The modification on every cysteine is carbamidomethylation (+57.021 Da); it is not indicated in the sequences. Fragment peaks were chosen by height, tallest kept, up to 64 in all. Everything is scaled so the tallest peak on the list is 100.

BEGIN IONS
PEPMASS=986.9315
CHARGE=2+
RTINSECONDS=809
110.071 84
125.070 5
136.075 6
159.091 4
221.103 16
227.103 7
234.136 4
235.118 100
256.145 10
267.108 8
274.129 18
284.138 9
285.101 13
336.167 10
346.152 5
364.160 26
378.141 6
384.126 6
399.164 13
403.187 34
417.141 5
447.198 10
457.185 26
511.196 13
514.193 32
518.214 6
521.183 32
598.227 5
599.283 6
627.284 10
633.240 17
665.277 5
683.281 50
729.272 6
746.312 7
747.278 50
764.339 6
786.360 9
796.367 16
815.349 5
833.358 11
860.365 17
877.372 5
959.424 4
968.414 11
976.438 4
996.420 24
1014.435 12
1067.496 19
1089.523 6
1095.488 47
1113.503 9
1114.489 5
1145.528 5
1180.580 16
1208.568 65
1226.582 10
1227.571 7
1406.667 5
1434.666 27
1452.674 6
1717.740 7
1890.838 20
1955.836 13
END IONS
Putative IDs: {"HPWDDISYVLPEHM(+15.99)SM": "80%", "HPWDDISYVLPEHMSM(+15.99)": "5%"}
The peaks do not settle the modification site.
Observed mass: 1971.848 Da
Ion assignments (first sequence):
m/z 384.126: y3
m/z 521.183: y4
m/z 747.278: y6
m/z 860.365: y7
m/z 959.424: y8
m/z 235.118: b2
m/z 764.339: b6
m/z 1014.435: b8
m/z 1113.503: b9
m/z 1226.582: b10
m/z 1452.674: b12
m/z 457.185: y4-CH4SO
m/z 683.281: y6-CH4SO
m/z 729.272: y6-H2O
m/z 796.367: y7-CH4SO
m/z 1145.528: y10-CH4SO
m/z 403.187: b3-H2O
m/z 518.214: b4-H2O
m/z 633.240: b5-H2O
m/z 746.312: b6-H2O
m/z 833.358: b7-H2O
m/z 996.420: b8-H2O
m/z 1095.488: b9-H2O
m/z 1208.568: b10-H2O
m/z 1434.666: b12-H2O
m/z 786.360: b13-H2O++
m/z 227.103: int PE
m/z 256.145: int PW-CO
m/z 267.108: int EH
m/z 284.138: int PW
m/z 285.101: int HM(+15.99)
m/z 346.152: int PEH-H2O
m/z 364.160: int PEH
m/z 399.164: int PWD
m/z 417.141: int WDD
m/z 511.196: int PEHM(+15.99)
m/z 514.193: int PWDD
m/z 598.227: int PEHM(+15.99)S
m/z 110.071: imm(H)
m/z 136.075: imm(Y)
m/z 159.091: imm(W)

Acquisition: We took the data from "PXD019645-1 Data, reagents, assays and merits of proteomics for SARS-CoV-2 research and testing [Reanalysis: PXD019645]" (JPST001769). Peptides were generated by digestion with trypsin. Spectra were acquired on Orbitrap Fusion Lumos.